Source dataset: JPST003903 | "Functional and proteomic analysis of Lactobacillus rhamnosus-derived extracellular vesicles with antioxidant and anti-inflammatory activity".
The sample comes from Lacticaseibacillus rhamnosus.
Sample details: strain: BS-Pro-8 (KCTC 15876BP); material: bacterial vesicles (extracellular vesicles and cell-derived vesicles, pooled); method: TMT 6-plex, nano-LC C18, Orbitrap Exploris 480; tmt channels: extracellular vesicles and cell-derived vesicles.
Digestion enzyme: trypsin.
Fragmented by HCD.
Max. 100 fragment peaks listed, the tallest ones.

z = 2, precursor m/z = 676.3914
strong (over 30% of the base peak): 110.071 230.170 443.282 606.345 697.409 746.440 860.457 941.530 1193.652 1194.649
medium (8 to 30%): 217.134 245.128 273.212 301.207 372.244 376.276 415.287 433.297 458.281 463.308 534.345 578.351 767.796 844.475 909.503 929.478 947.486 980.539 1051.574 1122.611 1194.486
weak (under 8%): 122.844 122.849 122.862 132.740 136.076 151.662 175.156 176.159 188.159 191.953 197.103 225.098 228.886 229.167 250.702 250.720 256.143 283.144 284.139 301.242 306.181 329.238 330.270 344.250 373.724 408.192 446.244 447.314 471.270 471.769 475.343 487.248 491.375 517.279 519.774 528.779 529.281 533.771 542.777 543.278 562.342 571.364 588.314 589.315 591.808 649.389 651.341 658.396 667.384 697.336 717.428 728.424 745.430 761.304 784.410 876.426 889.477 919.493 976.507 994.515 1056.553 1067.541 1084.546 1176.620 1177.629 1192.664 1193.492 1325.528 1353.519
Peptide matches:
1. [TMT6plex]-AAAYPWSK[TMT6plex]: 99%
Modifications: a TMT 6/10/11-plex tag on the N-terminus and a TMT 6/10/11-plex tag on K8
Precursor error: -1.4 ppm
Share of listed intensity explained: 44%
Measured neutral mass: 1350.768 Da
Residues the ladder does not order: none
Interpreted peaks: 746.44 y4, 230.17 whole tag, 606.35 b4, 443.28 b3, 372.24 b2, 301.21 b1, 376.28 y1, 909.50 y5, 578.35 a4, 463.31 y2, 1051.57 y7, 980.54 y6, 273.21 a1, 415.29 a3, 649.39 y3, 344.25 a2, 667.38 precursor-H2O²⁺, 889.48 b6, 136.08 Y immonium, 728.42 y4-H2O, 373.72 y4²⁺, 976.51 b7
Likely interfering peptide: [TMT6plex]-VEISSDSHPFYTGK[TMT6plex] (3+), giving 433.30 y2, 458.28 b2, 534.35 y3, 571.36 b3, 658.40 b4, 697.41 y4, 745.43 b5, 844.48 y5, 860.46 b6, 941.53 y6, 947.49 b7, 1084.55 b8